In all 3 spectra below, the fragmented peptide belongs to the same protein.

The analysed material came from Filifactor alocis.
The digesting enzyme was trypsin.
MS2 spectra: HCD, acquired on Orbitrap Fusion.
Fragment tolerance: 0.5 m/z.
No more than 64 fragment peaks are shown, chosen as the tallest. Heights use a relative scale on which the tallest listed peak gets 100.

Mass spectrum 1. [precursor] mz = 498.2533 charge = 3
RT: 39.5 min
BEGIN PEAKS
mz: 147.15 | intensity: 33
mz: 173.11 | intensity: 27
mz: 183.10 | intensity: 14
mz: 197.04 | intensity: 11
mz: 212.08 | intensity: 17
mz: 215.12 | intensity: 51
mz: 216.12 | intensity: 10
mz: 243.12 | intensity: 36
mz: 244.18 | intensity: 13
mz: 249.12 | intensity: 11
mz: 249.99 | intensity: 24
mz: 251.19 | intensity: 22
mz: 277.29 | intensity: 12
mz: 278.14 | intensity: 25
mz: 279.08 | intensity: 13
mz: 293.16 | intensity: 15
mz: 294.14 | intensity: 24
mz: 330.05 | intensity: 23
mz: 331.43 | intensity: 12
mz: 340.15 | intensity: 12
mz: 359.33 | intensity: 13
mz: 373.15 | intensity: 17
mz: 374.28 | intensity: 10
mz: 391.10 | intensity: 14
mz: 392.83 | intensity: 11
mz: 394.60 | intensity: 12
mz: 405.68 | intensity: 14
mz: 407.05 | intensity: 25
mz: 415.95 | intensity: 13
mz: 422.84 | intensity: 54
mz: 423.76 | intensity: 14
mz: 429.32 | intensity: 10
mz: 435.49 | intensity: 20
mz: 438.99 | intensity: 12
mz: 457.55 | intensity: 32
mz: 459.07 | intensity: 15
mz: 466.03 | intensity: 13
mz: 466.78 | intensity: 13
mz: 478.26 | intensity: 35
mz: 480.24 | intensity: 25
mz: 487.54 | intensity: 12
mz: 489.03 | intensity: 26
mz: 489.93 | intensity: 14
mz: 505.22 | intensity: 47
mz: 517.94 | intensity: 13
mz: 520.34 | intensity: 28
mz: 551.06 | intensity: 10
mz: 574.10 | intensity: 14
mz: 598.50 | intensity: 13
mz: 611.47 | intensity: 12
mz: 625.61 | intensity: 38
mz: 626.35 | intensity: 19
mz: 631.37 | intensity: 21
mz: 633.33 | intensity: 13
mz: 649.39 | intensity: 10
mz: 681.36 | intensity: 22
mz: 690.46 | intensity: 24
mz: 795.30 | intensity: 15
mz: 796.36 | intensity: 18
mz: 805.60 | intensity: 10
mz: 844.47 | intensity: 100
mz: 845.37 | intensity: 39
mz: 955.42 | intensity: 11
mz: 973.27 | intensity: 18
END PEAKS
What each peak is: y1 +K at 147.15, y2 +F at 294.14, y4 +PN at 505.22, y5 +K at 633.33, y7 +PN at 844.47, y7^2 at 422.84, y8^2 +E at 487.54, y10^2 +NY at 625.61, y11^2 +E at 690.46, b2 +LE at 243.12, y8-18^2 at 478.26, b3-17 at 340.15, a2 at 215.12, y7 M+1 at 845.37
Peptide call: LENYEPNKPNFK
Assignment confidence: 99%

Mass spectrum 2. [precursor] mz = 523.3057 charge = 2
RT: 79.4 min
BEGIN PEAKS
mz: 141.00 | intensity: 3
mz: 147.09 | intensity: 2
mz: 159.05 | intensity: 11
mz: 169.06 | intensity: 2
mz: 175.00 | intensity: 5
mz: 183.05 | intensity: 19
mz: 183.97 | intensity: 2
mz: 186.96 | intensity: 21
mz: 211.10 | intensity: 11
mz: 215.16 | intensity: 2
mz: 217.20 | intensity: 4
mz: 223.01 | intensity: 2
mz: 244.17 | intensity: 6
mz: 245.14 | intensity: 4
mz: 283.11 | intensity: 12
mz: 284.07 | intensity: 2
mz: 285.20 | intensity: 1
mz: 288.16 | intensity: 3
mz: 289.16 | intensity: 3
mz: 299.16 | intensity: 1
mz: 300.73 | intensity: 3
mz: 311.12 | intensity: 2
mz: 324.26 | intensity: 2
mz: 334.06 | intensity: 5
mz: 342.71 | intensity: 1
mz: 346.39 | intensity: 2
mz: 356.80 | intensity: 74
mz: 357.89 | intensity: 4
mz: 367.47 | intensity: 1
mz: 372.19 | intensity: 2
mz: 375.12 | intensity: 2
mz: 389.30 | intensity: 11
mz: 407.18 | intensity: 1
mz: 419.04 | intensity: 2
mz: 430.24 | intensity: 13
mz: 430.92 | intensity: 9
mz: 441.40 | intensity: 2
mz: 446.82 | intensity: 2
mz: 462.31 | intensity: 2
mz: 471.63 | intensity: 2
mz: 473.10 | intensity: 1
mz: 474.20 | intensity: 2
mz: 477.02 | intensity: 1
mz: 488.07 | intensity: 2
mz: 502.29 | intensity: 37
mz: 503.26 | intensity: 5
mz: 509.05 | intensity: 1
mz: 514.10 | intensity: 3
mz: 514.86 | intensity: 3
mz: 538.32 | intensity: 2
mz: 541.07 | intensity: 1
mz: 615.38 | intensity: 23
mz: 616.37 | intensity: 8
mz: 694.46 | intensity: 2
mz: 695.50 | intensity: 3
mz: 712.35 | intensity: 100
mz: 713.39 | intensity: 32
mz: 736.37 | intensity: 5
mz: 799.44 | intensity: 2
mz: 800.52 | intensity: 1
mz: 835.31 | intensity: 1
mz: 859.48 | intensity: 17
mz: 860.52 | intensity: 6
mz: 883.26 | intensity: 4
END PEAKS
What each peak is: y1 +R at 175.00, y2 +L at 288.16, y3 +T at 389.30, y4 +L at 502.29, y5 +I at 615.38, y6 +P at 712.35, y6^2 at 356.80, y7 +F at 859.48, y7^2 at 430.24, b2 +GE at 186.96, b3 +F at 334.06, y3-17 at 372.19, y6-18 at 694.46, a2 at 159.05, y4 M+1 at 503.26, y5 M+1 at 616.37, y6 M+1 at 713.39, y7 M+1 at 860.52
Peptide call: GEFPILTLR
Assignment confidence: 99%

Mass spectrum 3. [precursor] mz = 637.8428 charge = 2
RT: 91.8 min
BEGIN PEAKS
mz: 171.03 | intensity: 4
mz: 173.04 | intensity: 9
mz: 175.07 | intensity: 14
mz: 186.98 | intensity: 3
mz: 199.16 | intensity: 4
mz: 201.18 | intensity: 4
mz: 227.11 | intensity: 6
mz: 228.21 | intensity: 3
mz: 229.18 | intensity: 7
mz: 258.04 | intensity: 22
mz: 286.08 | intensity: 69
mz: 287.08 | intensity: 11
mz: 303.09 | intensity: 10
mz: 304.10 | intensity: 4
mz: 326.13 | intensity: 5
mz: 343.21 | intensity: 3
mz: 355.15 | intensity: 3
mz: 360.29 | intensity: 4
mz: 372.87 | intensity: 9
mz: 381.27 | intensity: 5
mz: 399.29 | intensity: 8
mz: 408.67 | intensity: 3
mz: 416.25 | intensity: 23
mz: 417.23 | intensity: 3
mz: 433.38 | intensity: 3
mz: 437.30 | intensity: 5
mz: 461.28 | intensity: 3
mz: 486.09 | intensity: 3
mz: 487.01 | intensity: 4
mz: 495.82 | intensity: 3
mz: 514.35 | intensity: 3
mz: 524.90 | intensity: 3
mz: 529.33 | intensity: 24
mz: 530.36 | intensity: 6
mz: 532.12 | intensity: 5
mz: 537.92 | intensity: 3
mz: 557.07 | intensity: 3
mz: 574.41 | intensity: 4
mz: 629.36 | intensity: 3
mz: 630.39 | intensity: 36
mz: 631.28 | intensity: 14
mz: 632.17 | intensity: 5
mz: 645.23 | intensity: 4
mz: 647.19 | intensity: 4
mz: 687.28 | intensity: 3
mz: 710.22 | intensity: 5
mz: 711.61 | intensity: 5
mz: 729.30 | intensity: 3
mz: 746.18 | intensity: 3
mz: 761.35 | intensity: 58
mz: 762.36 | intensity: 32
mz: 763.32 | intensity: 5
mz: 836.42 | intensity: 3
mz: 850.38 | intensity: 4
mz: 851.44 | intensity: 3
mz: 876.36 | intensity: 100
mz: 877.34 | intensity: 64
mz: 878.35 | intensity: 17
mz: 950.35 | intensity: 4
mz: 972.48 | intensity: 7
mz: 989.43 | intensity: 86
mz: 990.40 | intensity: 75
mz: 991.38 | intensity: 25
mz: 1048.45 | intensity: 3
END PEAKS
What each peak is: y1 +R at 175.07, y2 +Q at 303.09, y3 +I at 416.25, y4 +L at 529.33, y5 +T at 630.39, y6 +M at 761.35, y7 +D at 876.36, y8 +L at 989.43, b2 +DG at 173.04, b3 +I at 286.08, b5 +LD at 514.35, b6 +M at 645.23, a3 at 258.04, b4 or y3-17 at 399.29, y3 M+1 at 417.23, y4 M+1 at 530.36, y5 M+1 at 631.28, y6 M+1 at 762.36, y7 M+1 at 877.34
Peptide call: DGILDMTLIQR
Assignment confidence: 99%

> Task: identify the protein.
Thymidylate synthase (thyA, D6GQY7).

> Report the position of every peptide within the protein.
GEFPILTLR (54-62), DGILDMTLIQR (166-176), LENYEPNKPNFK (262-273).

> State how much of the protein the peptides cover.
They cover 32 of 278 residues (12%).